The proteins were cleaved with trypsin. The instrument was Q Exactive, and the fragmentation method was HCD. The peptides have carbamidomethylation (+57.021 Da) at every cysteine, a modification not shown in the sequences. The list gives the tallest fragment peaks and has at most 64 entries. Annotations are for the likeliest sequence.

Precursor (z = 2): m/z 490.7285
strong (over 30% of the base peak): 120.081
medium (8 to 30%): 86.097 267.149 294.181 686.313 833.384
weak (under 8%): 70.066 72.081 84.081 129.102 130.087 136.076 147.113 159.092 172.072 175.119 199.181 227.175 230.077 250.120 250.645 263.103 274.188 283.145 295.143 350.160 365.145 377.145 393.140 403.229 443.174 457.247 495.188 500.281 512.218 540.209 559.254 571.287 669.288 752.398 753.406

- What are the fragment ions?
  147.113 -> y1+; 294.181 -> y2+; 457.247 -> y3+; 571.287 -> y4+; 686.313 -> y5+; 833.384 -> y6+; 295.143 -> b2+; 129.102 -> y1-H2O+; 130.087 -> y1-NH3+; 669.288 -> y5-NH3+; 267.149 -> a2+; 230.077 -> int(DN); 263.103 -> int(FD); 377.145 -> int(FDN); 393.140 -> int(DNY); 540.209 -> int(FDNY); 84.081 -> immonium K-NH3; 120.081 -> immonium F; 136.076 -> immonium Y

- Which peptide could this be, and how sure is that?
  1. FFDNYFK - 99%

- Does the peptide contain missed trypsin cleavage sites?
  None present.